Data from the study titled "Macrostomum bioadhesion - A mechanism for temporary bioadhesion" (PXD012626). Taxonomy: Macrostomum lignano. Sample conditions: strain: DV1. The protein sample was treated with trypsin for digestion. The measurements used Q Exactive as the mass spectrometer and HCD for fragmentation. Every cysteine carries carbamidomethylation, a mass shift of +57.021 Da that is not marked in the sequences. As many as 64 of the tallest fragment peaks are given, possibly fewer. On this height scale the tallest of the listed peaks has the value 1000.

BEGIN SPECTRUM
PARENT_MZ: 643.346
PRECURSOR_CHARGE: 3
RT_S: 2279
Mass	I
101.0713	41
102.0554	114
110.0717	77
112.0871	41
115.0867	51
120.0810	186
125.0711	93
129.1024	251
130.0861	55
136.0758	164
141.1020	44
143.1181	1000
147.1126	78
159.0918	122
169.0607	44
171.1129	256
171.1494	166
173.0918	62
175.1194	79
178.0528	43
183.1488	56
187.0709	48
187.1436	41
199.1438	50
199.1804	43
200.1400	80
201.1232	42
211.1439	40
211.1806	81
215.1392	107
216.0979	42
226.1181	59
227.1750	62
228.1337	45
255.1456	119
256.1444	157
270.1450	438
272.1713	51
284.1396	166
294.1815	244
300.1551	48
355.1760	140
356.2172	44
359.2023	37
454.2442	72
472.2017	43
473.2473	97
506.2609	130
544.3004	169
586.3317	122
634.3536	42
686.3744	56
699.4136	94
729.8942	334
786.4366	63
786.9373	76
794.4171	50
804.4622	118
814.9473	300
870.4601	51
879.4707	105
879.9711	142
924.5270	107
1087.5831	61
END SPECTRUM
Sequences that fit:
- GLEGLSQRYPQLINSPR | probable
Modified residues: none
Molecular formula: C84H138N26O26
Monoisotopic mass: 1927.0276 Da
Intensity explained: 56%
Bonds covered: 13 of 16
Observed mass: 1927.016 Da
Matched peaks: {"immonium Q": 101.0713, "immonium E": 102.0554, "immonium R-NH3": 112.0871, "immonium Y": 136.0758, "a2": 143.1181, "EG-H2O internal": 169.0607, "b2": 171.1129, "y1": 175.1194, "EG internal": 187.0709, "LI-CO internal": 199.1804, "IN-CO internal": 200.1400, "LS internal": 201.1232, "SQ internal": 216.0979, "PQ internal": 226.1181, "LI internal": 227.1750, "IN internal": 228.1337, "y2-NH3": 255.1456, "y2": 272.1713, "b3": 300.1551, "y3": 359.2023, "y4": 473.2473, "y9++": 544.3004, "y5": 586.3317, "y11++": 686.3744, "y6": 699.4136, "y12++": 729.8942, "y13++": 786.4366, "y13++ 13C": 786.9373, "y14++": 814.9473, "y15-H2O++": 870.4601, "y15++": 879.4707, "y15++ 13C": 879.9711, "y8": 924.5270, "y9": 1087.5831}